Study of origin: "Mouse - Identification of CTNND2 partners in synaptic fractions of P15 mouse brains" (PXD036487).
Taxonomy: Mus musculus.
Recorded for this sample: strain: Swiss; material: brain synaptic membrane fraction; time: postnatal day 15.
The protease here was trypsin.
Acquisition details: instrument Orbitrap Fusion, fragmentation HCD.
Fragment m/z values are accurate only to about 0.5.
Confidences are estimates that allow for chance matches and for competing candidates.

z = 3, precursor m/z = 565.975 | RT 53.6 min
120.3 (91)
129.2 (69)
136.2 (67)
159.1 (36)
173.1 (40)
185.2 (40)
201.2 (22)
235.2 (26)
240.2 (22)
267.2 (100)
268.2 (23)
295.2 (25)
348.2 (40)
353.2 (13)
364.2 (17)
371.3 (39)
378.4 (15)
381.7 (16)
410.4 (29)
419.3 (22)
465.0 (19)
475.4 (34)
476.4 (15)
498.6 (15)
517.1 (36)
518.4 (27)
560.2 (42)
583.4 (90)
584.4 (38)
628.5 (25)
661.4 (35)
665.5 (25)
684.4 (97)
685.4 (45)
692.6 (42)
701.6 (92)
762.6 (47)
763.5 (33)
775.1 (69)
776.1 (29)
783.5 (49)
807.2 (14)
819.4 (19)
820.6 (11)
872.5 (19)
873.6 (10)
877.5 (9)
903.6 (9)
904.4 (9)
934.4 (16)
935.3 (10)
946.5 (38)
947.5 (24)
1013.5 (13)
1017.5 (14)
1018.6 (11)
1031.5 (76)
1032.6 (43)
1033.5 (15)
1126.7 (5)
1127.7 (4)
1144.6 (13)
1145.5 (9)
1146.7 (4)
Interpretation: FFEKLPDGTWSLKK
Confidence in the match: 0.99
PTMs: none; Formula: C82H122N18O21; Monoisotopic mass: 1694.9032 Da; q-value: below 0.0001; Protein: Dual specificity tyrosine-phosphorylation-regulated kinase 1A (Dyrk1a, Q61214); Precursor neutral mass: 1694.903 Da; Residues whose order the peaks leave open: E3-K4, P6-D7, S11-K14
Assigned peaks: {"267.2": "a2", "701.6": "y12²⁺", "120.3": "imm F", "1031.5": "y9", "775.1": "y13²⁺", "129.2": "y1-H2O", "762.6": "y6", "1032.6": "y9 M+1", "560.2": "prec-H2O³⁺", "159.1": "imm W", "517.1": "y13³⁺", "661.4": "y5", "475.4": "y4", "410.4": "y7²⁺", "518.4": "b9²⁺", "665.5": "b5", "295.2": "b2", "819.4": "y7", "381.7": "b6²⁺ or y6²⁺", "934.4": "b8 or y8", "476.4": "y4 M+1", "1017.5": "b9-H2O", "1144.6": "y10", "820.6": "y7 M+1", "1018.6": "b9-H2O M+1", "877.5": "b7", "1145.5": "y10 M+1", "1126.7": "y10-H2O"}